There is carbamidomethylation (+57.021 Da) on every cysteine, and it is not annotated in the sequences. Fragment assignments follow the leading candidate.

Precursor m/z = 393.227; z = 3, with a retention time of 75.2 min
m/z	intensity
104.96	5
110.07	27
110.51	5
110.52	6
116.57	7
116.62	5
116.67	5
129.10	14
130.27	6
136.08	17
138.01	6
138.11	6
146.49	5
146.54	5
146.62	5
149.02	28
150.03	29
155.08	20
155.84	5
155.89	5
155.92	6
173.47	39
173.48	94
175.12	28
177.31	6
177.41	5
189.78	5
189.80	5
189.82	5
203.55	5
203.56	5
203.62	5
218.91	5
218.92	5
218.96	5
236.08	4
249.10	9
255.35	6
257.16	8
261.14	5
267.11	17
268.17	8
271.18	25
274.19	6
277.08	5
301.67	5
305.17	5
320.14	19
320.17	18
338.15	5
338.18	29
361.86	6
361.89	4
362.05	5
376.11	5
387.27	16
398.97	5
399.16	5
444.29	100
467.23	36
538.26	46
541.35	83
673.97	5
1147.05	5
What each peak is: 175.12 (y1+), 274.19 (y2+), 387.27 (y3+), 444.29 (y4+), 541.35 (y5+), 271.18 (y5++), 338.18 (b3+), 467.23 (b4+), 538.26 (b5+), 257.16 (y2-NH3+), 320.17 (b3-H2O+), 155.08 (int. PG), 249.10 (int. HE-H2O), 267.11 (int. HE), 268.17 (int. AVP), 320.14 (int. HEA-H2O), 338.15 (int. HEA), 110.07 (immonium H)
Suggested sequence: SLHEAVPGLVR
Certainty: 99%
Close rivals: nothing close
Modified residues: none
Molecular formula: C52H88N16O15
Share of listed intensity explained: 54%
Backbone bonds with an ion: 8 of 10
Protein: 3-phosphoshikimate 1-carboxyvinyltransferase (aroA, Q72EV5)
Protein's organism: Nitratidesulfovibrio vulgaris
Neutral mass: 1176.659 Da
Order taken from the database: S1-H3

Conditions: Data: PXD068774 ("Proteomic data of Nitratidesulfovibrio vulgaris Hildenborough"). The sample derives from Nitratidesulfovibrio vulgaris str. Hildenborough. Cell pellets freeze-thaw lysed, deoxycholate, DTT/IAA, in-solution trypsin digestion, BSA spike, C18 ziptip desalting; nanoLC C18 120-min gradient, Orbitrap Fusion positive mode, CID MS2 in ion trap, label-free. Conditions of this sample: strain: Hildenborough DSM 644; material: whole cell pellet; treatment: no sulfamethoxazole; dose: 0 µM; medium: hydrogen, acetate, sulfate; time: day 31, late stationary phase; extract: tryptic digest of crude extract. For digestion, trypsin was used. The mass spectrometer used was Orbitrap Fusion, with HCD as the fragmentation method.